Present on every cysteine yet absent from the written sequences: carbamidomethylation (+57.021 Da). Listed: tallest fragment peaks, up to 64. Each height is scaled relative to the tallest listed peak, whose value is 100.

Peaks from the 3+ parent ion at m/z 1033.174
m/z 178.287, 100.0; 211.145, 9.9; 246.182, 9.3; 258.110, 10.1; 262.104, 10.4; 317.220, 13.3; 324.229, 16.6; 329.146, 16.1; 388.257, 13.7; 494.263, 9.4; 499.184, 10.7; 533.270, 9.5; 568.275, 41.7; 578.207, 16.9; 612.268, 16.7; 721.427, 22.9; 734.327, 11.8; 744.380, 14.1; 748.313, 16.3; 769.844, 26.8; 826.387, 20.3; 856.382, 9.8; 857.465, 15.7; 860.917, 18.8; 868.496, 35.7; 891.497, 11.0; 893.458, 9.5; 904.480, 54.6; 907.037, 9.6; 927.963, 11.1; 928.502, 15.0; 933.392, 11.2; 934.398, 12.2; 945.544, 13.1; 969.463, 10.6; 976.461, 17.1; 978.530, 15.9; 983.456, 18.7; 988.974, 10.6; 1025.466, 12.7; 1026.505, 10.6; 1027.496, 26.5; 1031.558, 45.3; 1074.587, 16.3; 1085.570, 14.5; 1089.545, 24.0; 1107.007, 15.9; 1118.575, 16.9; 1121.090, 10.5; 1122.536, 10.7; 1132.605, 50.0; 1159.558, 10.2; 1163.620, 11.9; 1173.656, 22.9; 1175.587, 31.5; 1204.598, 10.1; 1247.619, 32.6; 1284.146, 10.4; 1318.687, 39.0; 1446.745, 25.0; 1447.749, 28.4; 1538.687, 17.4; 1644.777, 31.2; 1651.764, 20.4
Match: YGYDISGPATNAQEAIQWTYFGYLAAVK 90%
Mods: none | Elemental formula: C145H205N33O43 | Matched intensity: 32% | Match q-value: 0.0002 | Protein: Formate acetyltransferase 1 (pflB, P09373) | Protein's organism: Escherichia coli | Stretches of unproven order: Y1-D4, S6-T10, N11-A15, G22-L24, V27-K28
Assigned peaks:
246.182  y2
317.220  y3
329.146  internal AQE
388.257  y4
499.184  b4
612.268  b5
721.427  y7
868.496  y8
1025.466  b10
1027.496  prec-NH3^3
1031.558  y9
1132.605  y10
1318.687  y11
1446.745  y12
1447.749  y12 13C
1538.687  b15
1651.764  b16

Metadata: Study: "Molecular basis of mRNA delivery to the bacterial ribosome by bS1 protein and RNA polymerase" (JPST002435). This sample is of Escherichia coli origin. The sample: fraction: peptide SEC fraction 7. Protein cleavage by trypsin. Peptides were fragmented with HCD and the spectra were recorded on Orbitrap Fusion Lumos.